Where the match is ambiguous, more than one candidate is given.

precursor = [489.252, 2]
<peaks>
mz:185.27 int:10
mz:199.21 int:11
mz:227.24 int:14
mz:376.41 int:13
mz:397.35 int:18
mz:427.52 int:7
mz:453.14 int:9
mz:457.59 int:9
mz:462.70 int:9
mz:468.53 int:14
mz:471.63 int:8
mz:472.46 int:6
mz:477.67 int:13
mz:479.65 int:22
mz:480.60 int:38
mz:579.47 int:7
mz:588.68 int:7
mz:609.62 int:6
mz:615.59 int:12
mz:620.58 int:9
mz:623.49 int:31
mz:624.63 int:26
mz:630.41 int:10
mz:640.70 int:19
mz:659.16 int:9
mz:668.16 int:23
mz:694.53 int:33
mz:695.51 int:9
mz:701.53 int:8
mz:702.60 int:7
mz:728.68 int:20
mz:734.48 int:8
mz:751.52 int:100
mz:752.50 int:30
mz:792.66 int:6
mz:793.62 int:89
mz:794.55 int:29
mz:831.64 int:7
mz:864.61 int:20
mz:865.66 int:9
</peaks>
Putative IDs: {"IAVDM[+15.9949]VGEK": "90%"}
Chemical formula: C41H72N10O15S; Monoisotopic mass: 976.4899 Da; Matched intensity: 36%; Bonds covered: 5 of 8; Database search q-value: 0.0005; Measured neutral mass: 976.489 Da
Fragment assignments: 185.27 -> b2, 397.35 -> y7++, 480.60 -> p-H2O++, 579.47 -> y5, 694.53 -> y6, 695.51 -> y6 13C, 793.62 -> y7, 794.55 -> y7 13C, 831.64 -> b8, 864.61 -> y8, 865.66 -> y8 13C

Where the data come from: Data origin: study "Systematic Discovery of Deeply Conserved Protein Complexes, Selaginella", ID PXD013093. The sample under study is from Selaginella moellendorffii. The sample: run type: fraction series; material: green tissue; extract: native protein extract, size exclusion chromatography; fraction: SEC fraction 20. The protein sample was treated with trypsin for digestion. Spectra were acquired on Orbitrap Fusion Lumos. Fragment m/z values are accurate only to about 0.5.